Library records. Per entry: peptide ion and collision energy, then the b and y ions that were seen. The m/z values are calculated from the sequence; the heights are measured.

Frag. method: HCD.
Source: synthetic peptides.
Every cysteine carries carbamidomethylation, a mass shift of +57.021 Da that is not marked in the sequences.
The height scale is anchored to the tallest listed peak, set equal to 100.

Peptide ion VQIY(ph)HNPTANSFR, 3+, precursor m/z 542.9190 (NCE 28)
175.119: 6 [y1]
228.134: 41 [b2]
322.187: 2 [y2]
341.218: 2 [b3]
396.704: 25 [y7²⁺]
409.219: 7 [y3]
418.179: 9 [b6²⁺]
522.255: 16 [y9²⁺]
523.262: 25 [y4]
594.299: 53 [y5]
643.769: 37 [y10²⁺]
695.347: 18 [y6]
700.311: 100 [y11²⁺]
721.307: 4 [b5]
764.341: 13 [y12²⁺]
792.400: 72 [y7]
835.350: 16 [b6]
906.443: 16 [y8]
1043.502: 3 [y9]

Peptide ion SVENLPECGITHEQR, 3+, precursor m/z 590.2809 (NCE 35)
175.119: 9 [y1]
187.108: 32 [b2]
303.178: 21 [y2]
316.150: 5 [b3]
420.720: 2 [y7²⁺]
430.193: 6 [b4]
432.220: 11 [y3]
500.735: 20 [y8²⁺]
543.277: 5 [b5]
565.256: 10 [y9²⁺]
569.279: 22 [y4]
613.783: 100 [y10²⁺]
670.327: 57 [y5]
727.346: 2 [y12²⁺]
791.868: 2 [y13²⁺]
840.432: 32 [y7]
1000.463: 43 [y8]
1129.505: 20 [y9]
1226.558: 53 [y10]

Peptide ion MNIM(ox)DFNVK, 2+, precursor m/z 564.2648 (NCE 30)
147.113: 71 [y1]
246.091: 100 [b2]
246.181: 9 [y2]
359.175: 13 [b3]
360.224: 8 [y3]
441.723: 19 [y7²⁺]
506.210: 7 [b4]
507.293: 54 [y4]
622.320: 48 [y5]
769.355: 81 [y6]
882.439: 54 [y7]
996.482: 35 [y8]

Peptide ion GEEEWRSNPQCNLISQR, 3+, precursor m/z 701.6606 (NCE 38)
175.119: 79 [y1]
187.071: 75 [b2]
303.178: 15 [y2]
316.114: 16 [b3]
390.210: 79 [y3]
445.157: 6 [b4]
503.294: 92 [y4]
543.236: 5 [b9²⁺]
558.285: 5 [y9²⁺]
616.378: 39 [y5]
730.421: 54 [y6]
736.873: 12 [y12²⁺]
787.337: 17 [b6]
829.913: 25 [y13²⁺]
857.386: 5 [b14²⁺]
890.451: 100 [y7]
894.434: 13 [y14²⁺]
958.955: 16 [y15²⁺]
988.412: 82 [b8]
1018.510: 15 [y8]
1115.563: 23 [y9]
1213.523: 11 [b10]
1316.638: 8 [y11]

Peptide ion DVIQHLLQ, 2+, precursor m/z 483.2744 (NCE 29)
147.076: 100 [y1]
215.103: 55 [b2]
260.160: 17 [y2]
328.187: 6 [b3]
373.245: 2 [y3]
376.227: 32 [y6²⁺]
456.245: 2 [b4]
510.303: 24 [y4]
593.304: 26 [b5]
638.362: 23 [y5]
706.388: 55 [b6]
751.446: 73 [y6]
819.472: 39 [b7]

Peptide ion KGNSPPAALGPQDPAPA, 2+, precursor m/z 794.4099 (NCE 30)
187.108: 100 [y2]
258.145: 3 [y3]
355.198: 11 [y4]
387.199: 3 [b4]
470.225: 3 [y5]
484.251: 1 [b5]
617.315: 4 [b13²⁺]
652.341: 5 [b7]
665.841: 2 [b14²⁺]
695.336: 3 [y7]
701.360: 2 [b15²⁺]
723.378: 9 [b8]
752.357: 6 [y8]
836.462: 19 [b9]
865.441: 2 [y9]
893.484: 12 [b10]
1118.595: 5 [b12]
1201.621: 1 [y13]
1233.622: 13 [b13]
1401.712: 11 [b15]
1402.696: 5 [y15]